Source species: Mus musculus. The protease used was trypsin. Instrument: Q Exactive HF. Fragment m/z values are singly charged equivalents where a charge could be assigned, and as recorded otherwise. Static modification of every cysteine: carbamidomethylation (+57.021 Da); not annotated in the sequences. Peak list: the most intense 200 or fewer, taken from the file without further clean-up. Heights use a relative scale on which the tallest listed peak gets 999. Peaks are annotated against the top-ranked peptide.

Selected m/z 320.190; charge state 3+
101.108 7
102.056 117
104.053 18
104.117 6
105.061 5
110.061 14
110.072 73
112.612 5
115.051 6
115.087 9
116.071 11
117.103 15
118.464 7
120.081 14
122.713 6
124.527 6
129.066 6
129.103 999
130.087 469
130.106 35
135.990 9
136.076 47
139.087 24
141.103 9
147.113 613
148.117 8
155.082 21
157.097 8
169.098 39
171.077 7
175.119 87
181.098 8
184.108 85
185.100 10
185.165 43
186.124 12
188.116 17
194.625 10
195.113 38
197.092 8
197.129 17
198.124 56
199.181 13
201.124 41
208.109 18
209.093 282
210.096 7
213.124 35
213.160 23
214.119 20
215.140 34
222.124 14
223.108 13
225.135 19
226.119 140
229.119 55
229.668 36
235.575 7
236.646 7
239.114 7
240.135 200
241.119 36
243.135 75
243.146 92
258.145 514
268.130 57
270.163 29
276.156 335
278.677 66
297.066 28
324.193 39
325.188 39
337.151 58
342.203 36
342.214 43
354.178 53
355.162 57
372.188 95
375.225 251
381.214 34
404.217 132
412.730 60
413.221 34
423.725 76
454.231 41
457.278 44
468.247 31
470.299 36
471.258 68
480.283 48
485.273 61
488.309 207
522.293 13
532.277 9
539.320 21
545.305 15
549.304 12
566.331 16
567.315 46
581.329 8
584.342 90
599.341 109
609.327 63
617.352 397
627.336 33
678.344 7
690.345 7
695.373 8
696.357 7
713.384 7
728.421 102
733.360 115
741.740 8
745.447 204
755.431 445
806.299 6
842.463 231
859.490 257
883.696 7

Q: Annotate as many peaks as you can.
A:
* 147.113 = y1 +K
* 276.156 = y2 +E
* 375.225 = y3 +V
* 188.116 = y3^2
* 488.309 = y4 +L
* 617.352 = y5 +E
* 745.447 = y6 +K
* 859.490 = y7 +N
* 214.119 = b2 +VN
* 342.214 = b3 +K
* 471.258 = b4 +E
* 584.342 = b5 +L
* 129.103 = y1-H2O
* 130.087 = y1-NH3
* 258.145 = y2-H2O
* 470.299 = y4-H2O
* 599.341 = y5-H2O
* 728.421 = y6-NH3
* 842.463 = y7-NH3
* 197.092 = b2-NH3
* 325.188 = b3-NH3
* 454.231 = b4-NH3
* 566.331 = b5-H2O
* 567.315 = b5-NH3
* 186.124 = a2
* 185.165 = internal-LV-CO
* 201.124 = internal-VE-CO
* 213.160 = internal-LV
* 215.140 = internal-EL-CO
* 229.119 = internal-VE
* 243.135 = internal-EL
* 243.146 = internal-NK
* 324.193 = internal-ELV-H2O
* 342.203 = internal-ELV
* 354.178 = internal-NKE-H2O
* 372.188 = internal-NKE
* 485.273 = internal-NKEL
* 101.108 = imm(K)
* 102.056 = imm(E)
* 130.106 = y1-H2O iso1
* 148.117 = y1 iso1

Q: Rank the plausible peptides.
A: VNKELVEK
Confidence: 0.99

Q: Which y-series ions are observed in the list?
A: y1, y2, y3, y4, y5, y6 and y7.